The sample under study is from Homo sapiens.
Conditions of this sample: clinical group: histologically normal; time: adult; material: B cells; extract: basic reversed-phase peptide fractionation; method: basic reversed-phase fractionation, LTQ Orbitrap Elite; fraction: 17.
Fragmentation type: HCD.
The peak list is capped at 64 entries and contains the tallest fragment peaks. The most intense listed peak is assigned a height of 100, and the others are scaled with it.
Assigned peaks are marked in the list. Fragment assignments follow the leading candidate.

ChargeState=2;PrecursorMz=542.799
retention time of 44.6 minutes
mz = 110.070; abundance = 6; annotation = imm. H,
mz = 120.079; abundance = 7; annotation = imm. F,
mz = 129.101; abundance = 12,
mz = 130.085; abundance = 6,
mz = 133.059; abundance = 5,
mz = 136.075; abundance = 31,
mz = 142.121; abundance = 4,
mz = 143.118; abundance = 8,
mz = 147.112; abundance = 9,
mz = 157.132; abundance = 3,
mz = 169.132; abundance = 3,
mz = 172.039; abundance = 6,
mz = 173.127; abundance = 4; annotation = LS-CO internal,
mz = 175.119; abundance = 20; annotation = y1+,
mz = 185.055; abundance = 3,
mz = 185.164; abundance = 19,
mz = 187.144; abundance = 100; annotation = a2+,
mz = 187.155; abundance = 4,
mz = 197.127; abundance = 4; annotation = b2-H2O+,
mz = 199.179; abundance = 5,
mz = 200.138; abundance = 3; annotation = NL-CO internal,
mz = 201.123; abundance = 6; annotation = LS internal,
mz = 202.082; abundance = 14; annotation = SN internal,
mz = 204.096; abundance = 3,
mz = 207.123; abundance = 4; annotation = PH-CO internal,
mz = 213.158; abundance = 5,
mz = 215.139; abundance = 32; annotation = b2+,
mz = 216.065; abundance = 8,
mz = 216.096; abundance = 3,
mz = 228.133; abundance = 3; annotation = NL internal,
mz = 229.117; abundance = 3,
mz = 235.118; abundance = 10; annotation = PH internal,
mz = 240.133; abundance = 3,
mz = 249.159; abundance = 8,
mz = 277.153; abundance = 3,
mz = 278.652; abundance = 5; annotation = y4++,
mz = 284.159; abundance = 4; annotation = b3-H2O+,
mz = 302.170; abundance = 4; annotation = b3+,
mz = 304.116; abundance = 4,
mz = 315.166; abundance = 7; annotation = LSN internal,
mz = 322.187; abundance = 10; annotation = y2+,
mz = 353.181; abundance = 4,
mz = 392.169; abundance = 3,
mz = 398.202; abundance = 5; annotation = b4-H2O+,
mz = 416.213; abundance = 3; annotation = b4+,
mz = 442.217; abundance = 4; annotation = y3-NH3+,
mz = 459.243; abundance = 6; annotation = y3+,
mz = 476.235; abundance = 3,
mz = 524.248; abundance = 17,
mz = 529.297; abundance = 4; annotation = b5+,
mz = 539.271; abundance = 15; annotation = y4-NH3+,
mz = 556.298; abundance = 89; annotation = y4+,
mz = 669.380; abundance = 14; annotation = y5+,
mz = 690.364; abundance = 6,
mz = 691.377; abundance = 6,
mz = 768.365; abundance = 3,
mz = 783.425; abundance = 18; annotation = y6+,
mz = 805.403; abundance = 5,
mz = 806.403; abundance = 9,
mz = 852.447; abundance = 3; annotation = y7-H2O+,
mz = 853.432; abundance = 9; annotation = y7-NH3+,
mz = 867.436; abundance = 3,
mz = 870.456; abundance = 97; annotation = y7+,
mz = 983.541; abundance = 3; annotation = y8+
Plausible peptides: {"TLSNLPHFR": "confident, 99%"}
Bonds covered: 8 of 8; Protein: 2-oxoadipate dehydrogenase complex component E1 (DHTKD1, Q96HY7)